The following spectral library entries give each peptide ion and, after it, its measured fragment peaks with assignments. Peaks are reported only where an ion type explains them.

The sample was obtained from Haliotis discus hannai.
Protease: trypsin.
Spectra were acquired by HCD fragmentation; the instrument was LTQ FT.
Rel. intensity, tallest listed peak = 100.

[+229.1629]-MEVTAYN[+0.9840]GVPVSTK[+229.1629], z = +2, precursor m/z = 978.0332
136.076 2 imm Y
169.133 4 VP-28 internal
197.128 4 VP internal
230.170 66 tag ion
284.160 2 PVS internal
333.215 16 a1
361.210 28 b1
376.275 34 y1
462.258 19 a2
477.323 23 y2
490.253 79 b2
546.345 3 y3-18
561.326 13 a3
564.355 49 y3
589.321 42 b3
662.373 4 a4
663.422 4 y4
672.357 9 b4-18
690.368 41 b4
733.410 7 y12(2+)
742.466 5 y5-18
743.395 12 b5-18
760.476 100 y5
761.405 40 b5
859.543 6 y6
896.474 9 a6
916.565 58 y7
924.469 23 b6
969.026 3 parent-18(2+)
1013.581 2 y8-18
1014.567 2 y8-17
1031.592 21 y8
1039.495 42 b7
1068.524 4 a8
1096.518 21 b8
1167.592 5 a9
1194.657 8 y9
1195.579 14 b9
1265.693 5 y10
1366.742 5 y11
1391.707 2 b11
Confidence in the match: confident